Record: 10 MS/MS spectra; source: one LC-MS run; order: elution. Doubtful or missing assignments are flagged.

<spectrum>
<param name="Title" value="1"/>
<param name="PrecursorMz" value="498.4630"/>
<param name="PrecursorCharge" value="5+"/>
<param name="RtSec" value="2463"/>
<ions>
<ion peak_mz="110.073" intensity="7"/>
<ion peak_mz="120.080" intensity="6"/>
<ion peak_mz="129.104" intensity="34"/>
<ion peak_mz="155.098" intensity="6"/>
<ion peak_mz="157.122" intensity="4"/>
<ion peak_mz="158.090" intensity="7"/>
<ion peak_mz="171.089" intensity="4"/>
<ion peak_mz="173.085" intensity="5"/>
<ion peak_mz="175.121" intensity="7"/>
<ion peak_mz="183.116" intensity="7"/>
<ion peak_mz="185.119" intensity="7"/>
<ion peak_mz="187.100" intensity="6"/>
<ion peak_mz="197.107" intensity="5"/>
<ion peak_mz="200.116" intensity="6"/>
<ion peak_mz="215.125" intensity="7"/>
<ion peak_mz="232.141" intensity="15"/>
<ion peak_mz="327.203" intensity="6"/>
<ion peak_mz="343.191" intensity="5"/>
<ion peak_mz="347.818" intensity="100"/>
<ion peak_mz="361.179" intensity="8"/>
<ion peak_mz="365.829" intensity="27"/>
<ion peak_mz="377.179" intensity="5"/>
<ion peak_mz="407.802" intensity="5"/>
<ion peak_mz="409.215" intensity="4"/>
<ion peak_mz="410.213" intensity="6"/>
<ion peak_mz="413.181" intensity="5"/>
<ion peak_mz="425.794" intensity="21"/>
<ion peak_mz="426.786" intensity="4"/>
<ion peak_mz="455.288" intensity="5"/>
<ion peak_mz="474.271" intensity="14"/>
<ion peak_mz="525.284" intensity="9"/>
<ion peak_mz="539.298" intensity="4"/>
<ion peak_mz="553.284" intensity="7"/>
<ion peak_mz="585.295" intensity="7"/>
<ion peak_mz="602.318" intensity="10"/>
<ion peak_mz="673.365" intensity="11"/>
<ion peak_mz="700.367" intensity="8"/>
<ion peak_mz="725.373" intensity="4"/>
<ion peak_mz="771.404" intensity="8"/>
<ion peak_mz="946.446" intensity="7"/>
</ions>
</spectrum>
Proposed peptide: KVVVTKDDTTIVDGAGSEAQIEGR
P(correct): 90%
Runners-up: n/a
Calculated mass: 2487.2817 Da
Matched intensity: 20%
Protein: Chaperonin GroEL 2 (groEL2, Q8NM64)
Position in protein: 325-348
Neutral mass: 2487.279 Da
Residues the ladder does not order: K1-A15, G16-E18
Ion assignments: 175.121 (y1), 232.141 (y2), 361.179 (y3), 474.271 (y4), 602.318 (y5), 673.365 (y6), 946.446 (y9), 158.090 (y1-NH3), 585.295 (y5-NH3)

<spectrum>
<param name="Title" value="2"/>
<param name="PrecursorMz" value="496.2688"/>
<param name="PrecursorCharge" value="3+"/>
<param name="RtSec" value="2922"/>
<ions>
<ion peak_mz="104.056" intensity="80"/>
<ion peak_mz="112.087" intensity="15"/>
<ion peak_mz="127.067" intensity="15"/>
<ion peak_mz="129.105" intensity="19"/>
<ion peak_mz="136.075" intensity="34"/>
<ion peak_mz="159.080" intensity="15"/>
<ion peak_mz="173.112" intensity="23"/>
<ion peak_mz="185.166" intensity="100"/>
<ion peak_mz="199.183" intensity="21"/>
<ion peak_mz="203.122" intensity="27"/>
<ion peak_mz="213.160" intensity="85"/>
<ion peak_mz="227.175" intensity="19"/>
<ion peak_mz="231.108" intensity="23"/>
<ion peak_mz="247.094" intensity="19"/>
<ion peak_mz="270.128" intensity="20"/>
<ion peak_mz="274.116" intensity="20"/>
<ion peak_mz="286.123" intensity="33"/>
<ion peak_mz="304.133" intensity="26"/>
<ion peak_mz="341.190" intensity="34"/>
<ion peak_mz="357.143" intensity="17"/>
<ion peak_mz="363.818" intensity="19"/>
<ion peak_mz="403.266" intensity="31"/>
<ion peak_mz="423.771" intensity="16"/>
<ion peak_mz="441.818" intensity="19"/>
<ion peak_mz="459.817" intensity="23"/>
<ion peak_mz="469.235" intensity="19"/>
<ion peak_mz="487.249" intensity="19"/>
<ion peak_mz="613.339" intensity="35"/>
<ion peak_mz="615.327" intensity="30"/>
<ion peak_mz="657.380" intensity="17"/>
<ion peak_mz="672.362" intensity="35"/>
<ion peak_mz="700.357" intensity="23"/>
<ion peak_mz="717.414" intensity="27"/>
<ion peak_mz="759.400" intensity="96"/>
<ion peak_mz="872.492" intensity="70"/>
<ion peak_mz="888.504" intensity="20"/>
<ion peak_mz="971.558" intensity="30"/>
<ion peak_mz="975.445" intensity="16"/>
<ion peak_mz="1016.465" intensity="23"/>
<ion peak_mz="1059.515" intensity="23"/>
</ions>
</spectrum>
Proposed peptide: GDMVLVISGPDKGAK
P(correct): 90%
Runners-up: n/a
Calculated mass: 1485.7861 Da
Matched intensity: 31%
Protein: Large ribosomal subunit protein uL24 (rplX, Q8NSZ3)
Position in protein: 6-20
Neutral mass: 1485.785 Da
Residues the ladder does not order: G1-L5, G9-D11, K12-K15
Ion assignments: 403.266 (y4), 672.362 (y7), 759.400 (y8), 872.492 (y9), 971.558 (y10), 615.327 (b6), 357.143 (internal SGPD), 104.056 (Imm-M)

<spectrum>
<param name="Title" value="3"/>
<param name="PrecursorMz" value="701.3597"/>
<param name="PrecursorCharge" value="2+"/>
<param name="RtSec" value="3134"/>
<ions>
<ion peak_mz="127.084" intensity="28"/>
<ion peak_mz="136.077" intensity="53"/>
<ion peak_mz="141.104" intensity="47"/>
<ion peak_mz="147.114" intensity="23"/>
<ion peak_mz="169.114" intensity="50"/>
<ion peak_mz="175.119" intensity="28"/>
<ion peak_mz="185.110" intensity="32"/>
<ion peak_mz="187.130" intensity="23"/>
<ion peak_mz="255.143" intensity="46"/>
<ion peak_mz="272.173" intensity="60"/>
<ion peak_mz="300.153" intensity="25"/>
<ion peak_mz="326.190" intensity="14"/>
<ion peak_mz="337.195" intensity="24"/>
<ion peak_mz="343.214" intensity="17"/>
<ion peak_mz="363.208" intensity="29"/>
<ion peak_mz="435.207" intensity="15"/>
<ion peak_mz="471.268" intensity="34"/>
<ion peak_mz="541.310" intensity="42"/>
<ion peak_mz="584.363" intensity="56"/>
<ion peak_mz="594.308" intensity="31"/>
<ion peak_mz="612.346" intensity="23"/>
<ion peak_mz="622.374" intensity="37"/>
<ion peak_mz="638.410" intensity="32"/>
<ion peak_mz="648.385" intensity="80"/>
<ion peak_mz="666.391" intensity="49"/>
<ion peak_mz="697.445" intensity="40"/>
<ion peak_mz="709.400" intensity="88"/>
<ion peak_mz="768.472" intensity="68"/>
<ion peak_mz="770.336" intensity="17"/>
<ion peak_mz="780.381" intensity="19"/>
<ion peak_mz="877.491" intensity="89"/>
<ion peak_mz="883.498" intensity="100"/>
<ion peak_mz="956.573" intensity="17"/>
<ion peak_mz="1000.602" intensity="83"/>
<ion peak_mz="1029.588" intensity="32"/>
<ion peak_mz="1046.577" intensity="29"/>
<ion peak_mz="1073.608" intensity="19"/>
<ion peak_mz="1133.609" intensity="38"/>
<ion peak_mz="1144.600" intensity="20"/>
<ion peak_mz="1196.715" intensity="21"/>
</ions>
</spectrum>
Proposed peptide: GGGPSYDAILAQPR
P(correct): 99%
Runners-up: n/a
Calculated mass: 1400.7048 Da
Matched intensity: 35%
Protein: Phosphoenolpyruvate carboxylase (ppc, P12880)
Position in protein: 621-634
Neutral mass: 1400.705 Da
Residues the ladder does not order: G1-P4, A11-Q12
Ion assignments: 175.119 (y1), 272.173 (y2), 471.268 (y4), 584.363 (y5), 697.445 (y6), 768.472 (y7), 883.498 (y8), 1046.577 (y9), 1133.609 (y10), 255.143 (y2-NH3), 136.077 (Imm-Y)
Looks chimeric with: RTPPLTPPPAPVPAPAPTPAR [z=3] - 541.310 (y5), 612.346 (y6), 709.400 (y7), 877.491 (y9)

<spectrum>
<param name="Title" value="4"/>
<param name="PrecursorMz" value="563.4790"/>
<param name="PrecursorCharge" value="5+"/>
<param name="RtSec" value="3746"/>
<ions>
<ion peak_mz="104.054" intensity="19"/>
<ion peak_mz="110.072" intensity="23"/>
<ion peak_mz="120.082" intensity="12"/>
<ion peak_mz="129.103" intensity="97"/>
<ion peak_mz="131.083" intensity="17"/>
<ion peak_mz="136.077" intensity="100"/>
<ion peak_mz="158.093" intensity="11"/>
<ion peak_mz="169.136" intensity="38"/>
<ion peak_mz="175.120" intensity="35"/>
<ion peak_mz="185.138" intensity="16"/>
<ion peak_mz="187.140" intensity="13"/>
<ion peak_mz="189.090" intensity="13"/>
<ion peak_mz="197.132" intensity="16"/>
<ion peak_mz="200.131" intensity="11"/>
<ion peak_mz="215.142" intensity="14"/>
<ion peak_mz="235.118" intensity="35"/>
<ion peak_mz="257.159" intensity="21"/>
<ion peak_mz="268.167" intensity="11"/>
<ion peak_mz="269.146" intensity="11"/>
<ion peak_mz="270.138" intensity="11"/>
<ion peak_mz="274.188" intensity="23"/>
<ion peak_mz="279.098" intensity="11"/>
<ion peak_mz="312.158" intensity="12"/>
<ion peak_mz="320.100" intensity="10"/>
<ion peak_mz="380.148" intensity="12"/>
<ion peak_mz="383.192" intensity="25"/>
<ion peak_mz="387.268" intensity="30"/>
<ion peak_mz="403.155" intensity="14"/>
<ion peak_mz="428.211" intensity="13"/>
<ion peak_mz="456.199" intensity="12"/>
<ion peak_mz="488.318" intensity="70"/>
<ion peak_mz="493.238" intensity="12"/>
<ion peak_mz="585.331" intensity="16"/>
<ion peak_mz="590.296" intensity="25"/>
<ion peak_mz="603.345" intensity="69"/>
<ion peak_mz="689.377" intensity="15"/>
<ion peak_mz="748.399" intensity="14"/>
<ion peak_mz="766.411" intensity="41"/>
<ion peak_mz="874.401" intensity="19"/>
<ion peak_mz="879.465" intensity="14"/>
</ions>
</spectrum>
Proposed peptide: SAKPVADTMGNFHPHGDTAIYDTLVR
P(correct): 60%
Runners-up: something else (40%)
Neutral mass: 2812.359 Da
Ion assignments: 175.120 (y1), 274.188 (y2), 387.268 (y3), 488.318 (y4), 603.345 (y5), 766.411 (y6), 158.093 (y1-NH3), 257.159 (y2-NH3), 585.331 (y5-H2O), 748.399 (y6-H2O), 131.083 (a2), 235.118 (internal HP), 268.167 (internal PVA), 279.098 (internal YD), 380.148 (internal YDT), 383.192 (internal PVAD), 456.199 (internal GNFH), 104.054 (Imm-M), 110.072 (Imm-H), 120.082 (Imm-F), 136.077 (Imm-Y)

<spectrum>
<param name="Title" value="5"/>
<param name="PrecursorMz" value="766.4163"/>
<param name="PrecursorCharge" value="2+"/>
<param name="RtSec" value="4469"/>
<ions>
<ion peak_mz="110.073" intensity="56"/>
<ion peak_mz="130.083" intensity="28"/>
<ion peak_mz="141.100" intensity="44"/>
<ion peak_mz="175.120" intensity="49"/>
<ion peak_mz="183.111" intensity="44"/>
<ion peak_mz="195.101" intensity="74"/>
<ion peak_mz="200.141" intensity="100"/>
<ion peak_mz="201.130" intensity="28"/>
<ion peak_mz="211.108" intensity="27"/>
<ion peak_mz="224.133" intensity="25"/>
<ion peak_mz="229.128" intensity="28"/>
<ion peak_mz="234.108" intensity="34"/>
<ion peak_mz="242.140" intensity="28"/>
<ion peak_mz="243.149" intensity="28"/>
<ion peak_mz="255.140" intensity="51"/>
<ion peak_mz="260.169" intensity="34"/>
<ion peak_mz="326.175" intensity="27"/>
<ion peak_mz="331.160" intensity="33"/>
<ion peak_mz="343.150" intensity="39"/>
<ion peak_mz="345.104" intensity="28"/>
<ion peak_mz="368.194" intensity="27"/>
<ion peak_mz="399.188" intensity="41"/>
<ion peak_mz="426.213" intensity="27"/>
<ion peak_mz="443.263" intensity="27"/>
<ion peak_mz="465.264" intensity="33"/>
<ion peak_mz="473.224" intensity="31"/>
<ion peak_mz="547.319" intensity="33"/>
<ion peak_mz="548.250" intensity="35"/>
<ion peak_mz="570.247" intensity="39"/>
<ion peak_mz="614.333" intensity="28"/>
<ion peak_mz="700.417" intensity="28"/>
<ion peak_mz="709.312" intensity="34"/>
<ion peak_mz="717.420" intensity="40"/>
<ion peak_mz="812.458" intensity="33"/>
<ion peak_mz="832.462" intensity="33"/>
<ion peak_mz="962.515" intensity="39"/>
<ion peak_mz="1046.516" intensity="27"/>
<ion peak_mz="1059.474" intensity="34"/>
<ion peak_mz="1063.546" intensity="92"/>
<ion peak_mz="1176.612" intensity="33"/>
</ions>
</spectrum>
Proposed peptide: NIQLTMNGLSTALR
P(correct): 90%
Runners-up: n/a
Calculated mass: 1530.8188 Da
Matched intensity: 29%
Protein: Phosphoenolpyruvate carboxylase (ppc, P12880)
Position in protein: 903-916
Neutral mass: 1530.818 Da
Residues the ladder does not order: N1-L4, M6-N7, G8-L9, S10-L13
Ion assignments: 175.120 (y1), 547.319 (y5), 717.420 (y7), 962.515 (y9), 1063.546 (y10), 443.263 (y4-NH3), 1046.516 (y10-NH3), 211.108 (b2-NH3), 200.141 (a2)

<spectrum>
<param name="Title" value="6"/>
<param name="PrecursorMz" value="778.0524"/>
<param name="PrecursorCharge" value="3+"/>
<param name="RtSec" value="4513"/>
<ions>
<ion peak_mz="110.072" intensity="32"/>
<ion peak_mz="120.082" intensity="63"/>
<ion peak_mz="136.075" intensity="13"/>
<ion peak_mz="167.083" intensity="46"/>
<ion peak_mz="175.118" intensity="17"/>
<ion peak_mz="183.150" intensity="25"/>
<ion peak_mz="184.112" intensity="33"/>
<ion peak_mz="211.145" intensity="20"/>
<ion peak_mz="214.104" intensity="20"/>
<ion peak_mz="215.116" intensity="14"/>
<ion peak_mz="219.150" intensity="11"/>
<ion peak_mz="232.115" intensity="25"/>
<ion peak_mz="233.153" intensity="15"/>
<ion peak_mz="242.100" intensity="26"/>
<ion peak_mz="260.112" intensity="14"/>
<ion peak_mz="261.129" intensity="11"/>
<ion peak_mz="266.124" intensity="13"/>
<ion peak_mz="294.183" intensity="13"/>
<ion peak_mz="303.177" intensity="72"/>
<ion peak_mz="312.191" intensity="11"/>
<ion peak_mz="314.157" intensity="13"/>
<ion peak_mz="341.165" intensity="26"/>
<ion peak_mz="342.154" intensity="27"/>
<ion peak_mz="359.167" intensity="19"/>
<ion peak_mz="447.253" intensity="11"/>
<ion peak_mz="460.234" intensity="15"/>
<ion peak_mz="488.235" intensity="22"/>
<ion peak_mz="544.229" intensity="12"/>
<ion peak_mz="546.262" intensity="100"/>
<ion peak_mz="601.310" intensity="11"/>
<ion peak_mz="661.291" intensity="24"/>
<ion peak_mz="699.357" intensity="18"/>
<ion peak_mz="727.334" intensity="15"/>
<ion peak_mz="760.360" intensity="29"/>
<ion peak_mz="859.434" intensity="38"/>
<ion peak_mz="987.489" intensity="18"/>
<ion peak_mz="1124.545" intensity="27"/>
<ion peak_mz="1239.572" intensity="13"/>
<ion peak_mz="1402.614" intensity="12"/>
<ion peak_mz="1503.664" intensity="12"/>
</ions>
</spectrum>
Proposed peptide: QMVFLPLTYDHQVVDGADAGR
P(correct): 99%
Runners-up: n/a
Calculated mass: 2331.1318 Da
Matched intensity: 74%
Protein: Dihydrolipoyllysine-residue acetyltransferase component of pyruvate dehydrogenase complex (aceF, Q8NNJ2)
Position in protein: 635-655
Neutral mass: 2331.135 Da
Residues the ladder does not order: Q1-L7, T8-Y9, G16-D18, A19-G20
Ion assignments: 175.118 (y1), 303.177 (y3), 546.262 (y6), 661.291 (y7), 760.360 (y8), 859.434 (y9), 987.489 (y10), 1124.545 (y11), 1239.572 (y12), 1503.664 (y14), 215.116 (y2-NH3), 242.100 (b2-H2O), 341.165 (b3-H2O), 342.154 (b3-NH3), 488.235 (b4-H2O), 601.310 (b5-H2O), 699.357 (b6-NH3), 232.115 (a2), 183.150 (internal LP-CO), 211.145 (internal LP), 266.124 (internal HQ), 294.183 (internal PLT-H2O), 312.191 (internal PLT), 110.072 (Imm-H), 120.082 (Imm-F), 136.075 (Imm-Y)

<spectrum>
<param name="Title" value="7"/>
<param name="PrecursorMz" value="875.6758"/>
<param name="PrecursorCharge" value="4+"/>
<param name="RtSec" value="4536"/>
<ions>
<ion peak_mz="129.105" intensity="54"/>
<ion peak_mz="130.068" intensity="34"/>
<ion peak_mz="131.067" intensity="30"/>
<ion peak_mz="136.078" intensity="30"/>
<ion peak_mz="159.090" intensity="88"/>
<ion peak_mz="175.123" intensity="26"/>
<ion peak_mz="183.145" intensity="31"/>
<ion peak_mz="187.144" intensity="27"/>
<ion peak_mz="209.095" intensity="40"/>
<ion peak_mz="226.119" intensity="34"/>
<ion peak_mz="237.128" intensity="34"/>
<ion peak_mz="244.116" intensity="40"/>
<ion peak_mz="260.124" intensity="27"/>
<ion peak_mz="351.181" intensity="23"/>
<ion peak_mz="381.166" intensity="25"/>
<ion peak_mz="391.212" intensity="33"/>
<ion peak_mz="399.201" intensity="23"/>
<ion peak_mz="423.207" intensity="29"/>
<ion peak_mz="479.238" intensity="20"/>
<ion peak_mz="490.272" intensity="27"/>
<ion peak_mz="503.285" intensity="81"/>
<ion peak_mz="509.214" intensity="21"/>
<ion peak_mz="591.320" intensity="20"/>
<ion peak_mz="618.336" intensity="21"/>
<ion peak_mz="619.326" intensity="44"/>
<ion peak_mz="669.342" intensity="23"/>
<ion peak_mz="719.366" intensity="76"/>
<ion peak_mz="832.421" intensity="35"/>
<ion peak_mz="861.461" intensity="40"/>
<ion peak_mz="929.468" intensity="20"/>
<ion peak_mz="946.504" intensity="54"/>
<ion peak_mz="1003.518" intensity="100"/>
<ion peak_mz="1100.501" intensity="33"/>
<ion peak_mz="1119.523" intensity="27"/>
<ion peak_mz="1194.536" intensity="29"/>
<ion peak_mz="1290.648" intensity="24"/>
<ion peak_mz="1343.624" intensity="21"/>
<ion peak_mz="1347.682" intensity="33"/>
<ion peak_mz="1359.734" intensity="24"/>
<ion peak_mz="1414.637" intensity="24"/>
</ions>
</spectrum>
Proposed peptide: NKPVGHVEPDWTYDQATLTGTWGNLTDSQLR
P(correct): 60%
Runners-up: something else (40%)
Neutral mass: 3498.674 Da
Ion assignments: 503.285 (y4), 719.366 (y6), 946.504 (y8), 1003.518 (y9), 1290.648 (y11), 1347.682 (y12), 861.461 (b8), 351.181 (y6-H2O²⁺), 929.468 (y8-NH3), 226.119 (b2-NH3), 1343.624 (b12-NH3), 260.124 (internal TGT), 391.212 (internal PVGH), 619.326 (internal PVGHVE), 136.078 (Imm-Y), 159.090 (Imm-W)

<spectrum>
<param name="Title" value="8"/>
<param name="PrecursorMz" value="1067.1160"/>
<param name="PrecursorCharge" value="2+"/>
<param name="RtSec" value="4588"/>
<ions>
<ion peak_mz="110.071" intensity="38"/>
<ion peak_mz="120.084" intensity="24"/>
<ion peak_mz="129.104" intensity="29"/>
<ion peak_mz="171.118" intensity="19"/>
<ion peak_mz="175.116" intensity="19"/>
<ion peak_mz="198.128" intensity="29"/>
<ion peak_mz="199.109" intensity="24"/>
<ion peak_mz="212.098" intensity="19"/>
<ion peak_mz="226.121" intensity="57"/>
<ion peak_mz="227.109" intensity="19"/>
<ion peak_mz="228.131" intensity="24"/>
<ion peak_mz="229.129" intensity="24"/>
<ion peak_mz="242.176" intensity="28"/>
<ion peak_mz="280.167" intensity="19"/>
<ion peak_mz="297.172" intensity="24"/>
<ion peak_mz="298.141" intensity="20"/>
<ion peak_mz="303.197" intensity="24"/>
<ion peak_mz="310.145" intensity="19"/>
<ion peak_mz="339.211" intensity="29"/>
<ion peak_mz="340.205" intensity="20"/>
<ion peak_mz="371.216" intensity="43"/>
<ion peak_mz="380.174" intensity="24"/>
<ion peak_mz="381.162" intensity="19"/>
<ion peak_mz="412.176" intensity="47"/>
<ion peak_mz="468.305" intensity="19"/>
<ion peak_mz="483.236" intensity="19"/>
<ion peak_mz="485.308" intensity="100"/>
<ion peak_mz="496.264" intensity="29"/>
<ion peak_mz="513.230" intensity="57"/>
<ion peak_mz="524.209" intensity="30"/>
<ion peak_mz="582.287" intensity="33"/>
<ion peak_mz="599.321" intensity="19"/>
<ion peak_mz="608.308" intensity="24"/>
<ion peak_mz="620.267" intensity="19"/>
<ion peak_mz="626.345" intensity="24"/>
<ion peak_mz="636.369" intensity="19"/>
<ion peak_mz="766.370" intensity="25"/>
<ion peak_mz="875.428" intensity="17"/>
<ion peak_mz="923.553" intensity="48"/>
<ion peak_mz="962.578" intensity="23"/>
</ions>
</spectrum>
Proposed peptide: TPEANIIKLPNISASVPQLK
P(correct): 60%
Runners-up: something else (40%)
Neutral mass: 2132.217 Da
Ion assignments: 485.308 (y4), 199.109 (b2), 513.230 (b5), 310.145 (b3-H2O), 608.308 (b6-H2O), 962.578 (b9-H2O), 298.141 (internal PEA)

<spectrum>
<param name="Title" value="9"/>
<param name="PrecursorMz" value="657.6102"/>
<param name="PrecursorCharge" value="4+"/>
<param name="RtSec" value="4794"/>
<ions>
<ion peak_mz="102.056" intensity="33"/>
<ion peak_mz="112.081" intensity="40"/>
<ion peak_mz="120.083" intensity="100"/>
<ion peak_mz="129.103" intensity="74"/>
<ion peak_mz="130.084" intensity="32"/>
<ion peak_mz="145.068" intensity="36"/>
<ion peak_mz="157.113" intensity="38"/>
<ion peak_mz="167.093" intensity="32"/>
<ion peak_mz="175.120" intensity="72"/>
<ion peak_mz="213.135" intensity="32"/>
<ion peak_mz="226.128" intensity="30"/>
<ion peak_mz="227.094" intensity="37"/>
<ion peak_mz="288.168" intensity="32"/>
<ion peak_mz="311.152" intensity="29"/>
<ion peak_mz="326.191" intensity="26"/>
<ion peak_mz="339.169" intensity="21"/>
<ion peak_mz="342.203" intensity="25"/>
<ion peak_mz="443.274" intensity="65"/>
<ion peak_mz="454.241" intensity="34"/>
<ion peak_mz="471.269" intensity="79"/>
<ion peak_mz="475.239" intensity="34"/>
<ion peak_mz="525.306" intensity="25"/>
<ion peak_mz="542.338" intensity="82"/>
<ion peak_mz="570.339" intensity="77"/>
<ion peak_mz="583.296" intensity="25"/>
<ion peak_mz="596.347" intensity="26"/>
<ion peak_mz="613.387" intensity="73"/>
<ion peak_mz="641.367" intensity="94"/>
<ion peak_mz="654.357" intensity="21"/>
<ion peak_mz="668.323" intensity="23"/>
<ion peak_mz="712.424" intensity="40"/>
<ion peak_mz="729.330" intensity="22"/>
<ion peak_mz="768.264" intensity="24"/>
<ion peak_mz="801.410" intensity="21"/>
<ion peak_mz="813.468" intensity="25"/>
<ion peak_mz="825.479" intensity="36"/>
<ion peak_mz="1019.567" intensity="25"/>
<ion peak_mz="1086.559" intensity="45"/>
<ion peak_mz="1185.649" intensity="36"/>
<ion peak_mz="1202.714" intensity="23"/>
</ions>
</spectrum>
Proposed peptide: RTGGVVAVSGAEDLIVSADRVTWLR
P(correct): 90%
Runners-up: n/a
Calculated mass: 2626.4191 Da
Matched intensity: 38%
Protein: Hydroxyethylthiazole kinase (thiM, Q8NQH0)
Position in protein: 157-181
Neutral mass: 2626.412 Da
Residues the ladder does not order: R1-T2, G3-V5, V8-V21, T22-L24
Ion assignments: 175.120 (y1), 288.168 (y4²⁺), 1185.649 (y23²⁺), 471.269 (b5), 570.339 (b6), 641.367 (b7), 813.468 (y6-NH3), 1086.559 (y9-NH3), 454.241 (b5-NH3), 443.274 (a5), 342.203 (internal DLI), 102.056 (Imm-E)

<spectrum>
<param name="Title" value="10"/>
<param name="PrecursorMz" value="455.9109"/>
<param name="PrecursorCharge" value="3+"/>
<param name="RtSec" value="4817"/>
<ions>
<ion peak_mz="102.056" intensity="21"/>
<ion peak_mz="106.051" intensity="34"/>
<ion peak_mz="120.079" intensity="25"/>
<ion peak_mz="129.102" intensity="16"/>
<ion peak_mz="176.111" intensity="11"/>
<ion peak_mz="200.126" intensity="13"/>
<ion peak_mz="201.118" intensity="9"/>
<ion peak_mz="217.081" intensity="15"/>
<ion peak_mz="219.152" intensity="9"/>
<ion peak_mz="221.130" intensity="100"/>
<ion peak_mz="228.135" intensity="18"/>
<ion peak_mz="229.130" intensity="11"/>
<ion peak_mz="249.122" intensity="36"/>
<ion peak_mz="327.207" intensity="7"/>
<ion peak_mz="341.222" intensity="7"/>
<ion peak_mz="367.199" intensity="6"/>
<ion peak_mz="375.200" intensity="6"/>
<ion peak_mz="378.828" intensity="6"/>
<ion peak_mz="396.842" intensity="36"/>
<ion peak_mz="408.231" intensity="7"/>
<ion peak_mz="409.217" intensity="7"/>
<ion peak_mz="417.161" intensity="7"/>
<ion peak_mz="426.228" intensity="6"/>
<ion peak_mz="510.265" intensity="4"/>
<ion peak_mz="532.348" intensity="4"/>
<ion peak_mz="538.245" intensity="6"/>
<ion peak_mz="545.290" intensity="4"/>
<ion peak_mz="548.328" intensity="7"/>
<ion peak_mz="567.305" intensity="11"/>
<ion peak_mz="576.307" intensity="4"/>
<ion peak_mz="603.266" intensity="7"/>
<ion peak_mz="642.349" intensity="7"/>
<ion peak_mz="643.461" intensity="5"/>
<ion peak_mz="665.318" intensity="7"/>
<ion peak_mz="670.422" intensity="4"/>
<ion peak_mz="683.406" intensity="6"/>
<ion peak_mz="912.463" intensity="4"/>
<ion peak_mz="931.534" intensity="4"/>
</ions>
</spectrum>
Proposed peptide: TFVQVLKDLSES
P(correct): 90%
Runners-up: n/a
Calculated mass: 1364.7187 Da
Matched intensity: 52%
Protein: Probable cytosol aminopeptidase (pepA, Q8NNJ4)
Position in protein: 489-500
Neutral mass: 1364.711 Da
Residues the ladder does not order: T1-F2, V3-D8, L9-E11
Ion assignments: 106.051 (y1), 249.122 (b2), 931.534 (b8), 217.081 (y2-H2O), 221.130 (a2), 228.135 (internal VQ), 375.200 (internal FVQ), 102.056 (Imm-E), 120.079 (Imm-F)

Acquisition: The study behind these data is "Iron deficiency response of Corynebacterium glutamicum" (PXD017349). Sample from Corynebacterium glutamicum ATCC 13032. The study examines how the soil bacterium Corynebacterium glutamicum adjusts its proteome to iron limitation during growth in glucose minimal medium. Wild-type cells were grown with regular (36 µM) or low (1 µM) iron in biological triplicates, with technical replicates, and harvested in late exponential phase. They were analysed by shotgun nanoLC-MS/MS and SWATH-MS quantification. Experimental condition: strain: ATCC 13032; genotype: wild type; material: cells; medium: glucose minimal medium; time: late exponential phase; treatment: regular iron; dose: 36 µM iron. The proteins had been digested by trypsin. MS instrument: TripleTOF 6600.